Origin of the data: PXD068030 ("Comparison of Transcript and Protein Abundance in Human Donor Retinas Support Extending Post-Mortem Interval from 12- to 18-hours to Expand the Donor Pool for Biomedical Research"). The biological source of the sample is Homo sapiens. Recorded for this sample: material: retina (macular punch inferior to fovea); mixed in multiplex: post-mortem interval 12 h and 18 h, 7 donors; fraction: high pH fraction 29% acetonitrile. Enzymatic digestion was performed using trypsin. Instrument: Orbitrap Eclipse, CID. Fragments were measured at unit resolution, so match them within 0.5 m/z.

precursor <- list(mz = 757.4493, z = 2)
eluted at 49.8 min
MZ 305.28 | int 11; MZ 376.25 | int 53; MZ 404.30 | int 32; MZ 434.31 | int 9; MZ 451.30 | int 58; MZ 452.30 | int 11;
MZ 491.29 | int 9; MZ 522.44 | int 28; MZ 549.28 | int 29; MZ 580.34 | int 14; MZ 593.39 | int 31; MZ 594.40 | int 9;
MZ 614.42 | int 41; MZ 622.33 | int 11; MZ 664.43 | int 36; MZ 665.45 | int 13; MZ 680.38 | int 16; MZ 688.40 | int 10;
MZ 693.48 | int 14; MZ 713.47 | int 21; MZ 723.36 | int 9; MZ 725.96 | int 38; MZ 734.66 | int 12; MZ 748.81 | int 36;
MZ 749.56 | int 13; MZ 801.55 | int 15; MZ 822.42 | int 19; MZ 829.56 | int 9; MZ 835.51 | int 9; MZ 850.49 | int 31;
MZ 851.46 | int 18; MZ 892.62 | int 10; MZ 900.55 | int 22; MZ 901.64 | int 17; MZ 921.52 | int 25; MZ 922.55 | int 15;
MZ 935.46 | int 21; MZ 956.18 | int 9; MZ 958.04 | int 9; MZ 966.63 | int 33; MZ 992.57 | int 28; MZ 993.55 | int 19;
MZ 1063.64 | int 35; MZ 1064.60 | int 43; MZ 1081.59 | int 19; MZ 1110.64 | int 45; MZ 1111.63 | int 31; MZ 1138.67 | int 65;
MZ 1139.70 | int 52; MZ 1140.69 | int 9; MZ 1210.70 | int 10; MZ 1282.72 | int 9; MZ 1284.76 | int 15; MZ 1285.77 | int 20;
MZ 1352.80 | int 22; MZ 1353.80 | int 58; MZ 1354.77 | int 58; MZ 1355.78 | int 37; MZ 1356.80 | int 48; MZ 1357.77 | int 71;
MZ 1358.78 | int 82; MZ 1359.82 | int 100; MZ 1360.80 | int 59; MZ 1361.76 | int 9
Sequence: (+304.21)-VSMEVAAAK(+304.21) [secure]
Elemental formula: C54[13C]14H118N12[15N]4O19S; Calculated mass: 1512.8831 Da; Share of listed intensity explained: 33%; Source protein: 1-acyl-sn-glycerol-3-phosphate acyltransferase gamma (AGPAT3, Q9NRZ7); Organism: Homo sapiens
Fragment annotation:
* 376.25 = a1
* 404.30 = b1
* 434.31 = y1-NH3
* 451.30 = y1
* 452.30 = y1 isotope
* 491.29 = b2
* 522.44 = y2
* 593.39 = y3
* 622.33 = b3
* 664.43 = y4
* 665.45 = y4 isotope
* 748.81 = prec-H2O++
* 850.49 = b5
* 851.46 = b5 isotope
* 892.62 = y6
* 921.52 = b6
* 922.55 = b6 isotope
* 992.57 = b7
* 993.55 = b7 isotope
* 1063.64 = b8
* 1110.64 = y8
* 1111.63 = y8 isotope